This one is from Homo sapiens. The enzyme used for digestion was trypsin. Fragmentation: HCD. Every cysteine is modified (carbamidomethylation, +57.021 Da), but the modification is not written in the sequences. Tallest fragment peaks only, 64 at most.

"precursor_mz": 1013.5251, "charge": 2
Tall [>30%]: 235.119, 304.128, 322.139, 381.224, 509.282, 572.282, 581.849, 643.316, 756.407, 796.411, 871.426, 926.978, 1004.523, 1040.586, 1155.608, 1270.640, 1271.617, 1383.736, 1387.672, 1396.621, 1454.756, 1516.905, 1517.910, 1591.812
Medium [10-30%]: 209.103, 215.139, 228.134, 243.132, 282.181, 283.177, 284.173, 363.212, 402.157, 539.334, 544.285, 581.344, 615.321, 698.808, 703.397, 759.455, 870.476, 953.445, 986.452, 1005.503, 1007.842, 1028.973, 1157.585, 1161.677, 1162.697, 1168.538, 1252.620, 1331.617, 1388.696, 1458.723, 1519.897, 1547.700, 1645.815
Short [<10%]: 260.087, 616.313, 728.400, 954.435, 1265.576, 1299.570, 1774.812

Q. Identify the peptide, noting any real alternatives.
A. GTYIHALDN[+0.9840]GLFTLGAPHK (very high)

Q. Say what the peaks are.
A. y_3 (381.224), b_6 (643.316), y_10 (1040.586), y_13 (1383.736), y_14 (1454.756), b_3-H2O (304.128), internal PH (235.119), y_15++ (796.411), y_11 (1155.608), b_5 (572.282), y_12 (1270.640), y_5 (509.282), p-H2O++ (1004.523), b_8 (871.426), b_7 (756.407), b_3 (322.139), y_15 (1591.812), b_16 (1645.815), b_9 (986.452), internal HA (209.103), a_6 (615.321), a_5 (544.285), y_3-H2O (363.212), y_2 (284.173), y_8 (870.476), internal TL (215.139), y_12-H2O (1252.620)

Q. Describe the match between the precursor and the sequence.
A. That is an error of +1.8 ppm, since the calculated m/z is 1013.5233.